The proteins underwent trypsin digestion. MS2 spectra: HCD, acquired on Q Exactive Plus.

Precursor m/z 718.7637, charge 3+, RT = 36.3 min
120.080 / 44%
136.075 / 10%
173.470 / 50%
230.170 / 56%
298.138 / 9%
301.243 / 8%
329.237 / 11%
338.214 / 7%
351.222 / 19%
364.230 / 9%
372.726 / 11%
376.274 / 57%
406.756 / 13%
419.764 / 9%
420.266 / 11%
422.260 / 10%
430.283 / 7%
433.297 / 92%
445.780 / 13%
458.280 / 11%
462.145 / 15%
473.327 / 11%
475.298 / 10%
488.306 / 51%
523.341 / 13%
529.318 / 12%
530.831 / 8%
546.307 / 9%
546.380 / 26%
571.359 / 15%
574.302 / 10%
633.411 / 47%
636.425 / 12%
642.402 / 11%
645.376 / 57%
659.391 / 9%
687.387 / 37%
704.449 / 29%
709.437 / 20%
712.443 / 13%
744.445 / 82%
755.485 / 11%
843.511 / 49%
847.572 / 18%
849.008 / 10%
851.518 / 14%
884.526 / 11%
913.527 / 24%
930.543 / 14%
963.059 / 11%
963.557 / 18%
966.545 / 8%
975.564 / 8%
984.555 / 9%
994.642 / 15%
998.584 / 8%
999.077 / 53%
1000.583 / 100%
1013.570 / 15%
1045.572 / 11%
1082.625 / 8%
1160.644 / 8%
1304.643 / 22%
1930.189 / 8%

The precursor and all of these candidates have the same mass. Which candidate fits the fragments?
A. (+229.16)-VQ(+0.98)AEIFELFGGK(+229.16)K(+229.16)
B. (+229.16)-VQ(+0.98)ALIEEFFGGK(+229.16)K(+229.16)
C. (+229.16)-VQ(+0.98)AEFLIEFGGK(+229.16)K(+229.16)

B, peptide (+229.16)-VQ(+0.98)ALIEEFFGGK(+229.16)K(+229.16). Match counts for b and y ions: 9 for A, 14 for B and 9 for C.

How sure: 0.98
Explained peaks:
376.274	y1 +K(+229.16)
847.572	y4 +GGK(+229.16)
994.642	y5 +F
571.359	y6^2 +F
849.008	y11^2
913.527	y12^2 +Q(+0.98)
329.237	b1 +(+229.16)-V
458.280	b2 +Q(+0.98)
529.318	b3 +A
642.402	b4 +L
755.485	b5 +I
884.526	b6 +E
1013.570	b7 +E
1160.644	b8 +F
301.243	a1
430.283	a2
120.080	imm F
230.170	cleaved tag